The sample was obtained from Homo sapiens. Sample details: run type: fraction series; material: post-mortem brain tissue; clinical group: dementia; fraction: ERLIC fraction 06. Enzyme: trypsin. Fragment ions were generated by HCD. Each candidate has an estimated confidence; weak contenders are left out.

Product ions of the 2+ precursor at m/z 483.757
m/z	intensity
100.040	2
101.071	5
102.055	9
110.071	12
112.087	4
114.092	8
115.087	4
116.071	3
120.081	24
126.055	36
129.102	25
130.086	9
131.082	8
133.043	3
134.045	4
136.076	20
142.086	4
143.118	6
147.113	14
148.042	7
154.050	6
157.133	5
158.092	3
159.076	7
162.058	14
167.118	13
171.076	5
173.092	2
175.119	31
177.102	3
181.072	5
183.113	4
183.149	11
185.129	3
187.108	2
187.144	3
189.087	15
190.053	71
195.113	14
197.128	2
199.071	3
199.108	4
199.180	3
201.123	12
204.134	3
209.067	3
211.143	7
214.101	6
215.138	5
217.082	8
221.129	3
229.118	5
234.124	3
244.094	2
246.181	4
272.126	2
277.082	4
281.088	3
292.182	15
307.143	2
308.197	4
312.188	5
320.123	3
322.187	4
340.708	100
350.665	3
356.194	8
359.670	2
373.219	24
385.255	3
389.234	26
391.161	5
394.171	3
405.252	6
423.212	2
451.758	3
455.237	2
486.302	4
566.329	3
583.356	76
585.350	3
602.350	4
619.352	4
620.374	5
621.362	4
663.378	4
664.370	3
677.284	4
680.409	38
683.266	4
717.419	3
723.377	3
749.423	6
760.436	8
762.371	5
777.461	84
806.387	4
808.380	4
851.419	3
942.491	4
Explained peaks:
m/z 340.71: y6 2+
m/z 777.46: y7
m/z 583.36: y5
m/z 190.05: b1
m/z 680.41: y6
m/z 175.12: y1
m/z 389.23: y7 2+
m/z 373.22: y3
m/z 292.18: y5 2+
m/z 195.11: internal-PP
m/z 162.06: a1
m/z 167.12: internal-PP-CO
m/z 183.15: internal-PL-CO
m/z 760.44: y7-NH3
m/z 356.19: y3-NH3
m/z 211.14: internal-PL
m/z 405.25: internal-PPPL
m/z 199.11: internal-PT
m/z 663.38: y6-NH3
m/z 486.30: y4
m/z 308.20: internal-PPL
m/z 112.09: imm. R-NH3
m/z 158.09: y1-NH3
m/z 451.76: prec-CH4SO 2+
m/z 566.33: y5-NH3
Ranking: {"[Acetyl]-M[Oxidation]PPPLPTR": "99%"}
Molecular formula: C43H71N11O12S
Intensity explained: 57%
Cleavages seen: 6 of 7
Protein's organism: Homo sapiens
Measured neutral mass: 965.499 Da
Order not shown by the fragments: P6-T7